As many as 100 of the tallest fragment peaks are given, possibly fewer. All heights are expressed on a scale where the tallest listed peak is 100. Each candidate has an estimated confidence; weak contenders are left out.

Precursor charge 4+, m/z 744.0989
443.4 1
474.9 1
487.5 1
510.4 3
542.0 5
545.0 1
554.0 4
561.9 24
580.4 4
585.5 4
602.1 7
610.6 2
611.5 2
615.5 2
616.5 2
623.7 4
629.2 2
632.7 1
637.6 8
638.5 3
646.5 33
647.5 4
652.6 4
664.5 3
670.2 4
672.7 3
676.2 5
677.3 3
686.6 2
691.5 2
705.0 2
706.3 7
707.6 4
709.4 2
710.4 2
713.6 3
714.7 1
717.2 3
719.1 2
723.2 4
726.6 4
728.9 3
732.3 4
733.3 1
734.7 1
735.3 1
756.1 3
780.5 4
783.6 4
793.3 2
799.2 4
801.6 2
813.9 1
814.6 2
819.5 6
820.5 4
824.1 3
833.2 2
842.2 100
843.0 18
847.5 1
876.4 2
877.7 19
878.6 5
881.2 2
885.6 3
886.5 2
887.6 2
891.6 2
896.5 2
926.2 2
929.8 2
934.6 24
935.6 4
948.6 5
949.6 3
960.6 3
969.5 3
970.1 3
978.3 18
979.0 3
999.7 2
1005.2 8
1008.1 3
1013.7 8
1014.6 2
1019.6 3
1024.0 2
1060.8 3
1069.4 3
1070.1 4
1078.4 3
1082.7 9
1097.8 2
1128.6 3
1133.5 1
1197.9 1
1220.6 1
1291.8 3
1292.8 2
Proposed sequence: KLGDEYLEASNAPEEERDFAEYELR
Estimated probability: 99%
Modifications: none
Chemical formula: C129H193N33O48
Precursor mass error: -0.4 ppm
Intensity explained: 52%
Backbone bonds with an ion: 10 of 24
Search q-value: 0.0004
Stretches of unproven order: K1-Y6, P13-F19, Y22-R25
Peaks accounted for:
| m/z | ion |
|---|---|
| 580.4 | y4 |
| 709.4 | y5 |
| 780.5 | y6 |
| 842.2 | y13²⁺ |
| 561.9 | y13³⁺ |
| 877.7 | y14²⁺ |
| 934.6 | y15²⁺ |
| 978.3 | y16²⁺ |
| 1013.7 | y17²⁺ |
| 706.3 | b6 |
| 819.5 | b7 |
| 948.6 | b8 |
| 1019.6 | b9 |
| 1291.8 | b12 |
| 646.5 | b12²⁺ |
| 820.5 | b7 isotope |
| 949.6 | b8 isotope |
| 1292.8 | b12 isotope |

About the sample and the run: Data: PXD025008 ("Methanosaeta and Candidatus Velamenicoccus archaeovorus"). Experimental condition: run type: fraction series; organism: Methanosaeta and Candidatus Velamenicoccus archaeovorus (enrichment culture); material: cells; medium: methanogenic medium with limonene as carbon source; fraction: gel slice 10. The proteins had been digested by trypsin. The spectra come from LTQ Orbitrap Velos, and fragmentation was by CID. Fragment tolerance: 0.5 m/z.